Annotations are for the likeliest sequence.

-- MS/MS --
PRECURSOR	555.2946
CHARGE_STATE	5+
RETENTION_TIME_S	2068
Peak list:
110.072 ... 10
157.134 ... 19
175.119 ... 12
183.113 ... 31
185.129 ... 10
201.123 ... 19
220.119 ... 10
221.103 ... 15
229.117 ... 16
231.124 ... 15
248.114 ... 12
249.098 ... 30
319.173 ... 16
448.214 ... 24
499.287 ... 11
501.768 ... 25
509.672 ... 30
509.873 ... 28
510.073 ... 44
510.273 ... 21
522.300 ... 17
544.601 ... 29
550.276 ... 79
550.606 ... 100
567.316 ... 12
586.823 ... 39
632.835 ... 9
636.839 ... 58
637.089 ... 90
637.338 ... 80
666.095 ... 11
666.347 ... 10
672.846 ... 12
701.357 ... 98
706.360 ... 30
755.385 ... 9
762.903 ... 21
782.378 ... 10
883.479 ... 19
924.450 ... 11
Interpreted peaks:
175.119,y1 +R
319.173,y3 +GS
448.214,y4 +E
706.360,y13(2+)
762.903,y14(2+) +L
509.672,y22(5+)
229.117,b2 +LD
201.123,a2
755.385,internal PLREMQ
110.072,immonium H
509.873,y22(5+)+i
510.073,y22(5+)+2i
510.273,y22(5+)+3i
Rank 1: LDPLREMQKHLGKKRQHGGDEGSR (0.90)
PTMs: none
Monoisotopic mass: 2771.4362 Da
Precursor mass error: +0.2 ppm
Explained intensity: 25%
Bond coverage: 6 of 23
Protein match: Leukocyte receptor cluster member 1 (LENG1, Q96BZ8)
Position in protein: 154-177
Residues the ladder does not order: L1-D2, P3-H10, G12-D20, G22-S23

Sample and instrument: The sample material stems from Homo sapiens. Proteolytic enzyme: trypsin. Spectra were acquired by HCD fragmentation.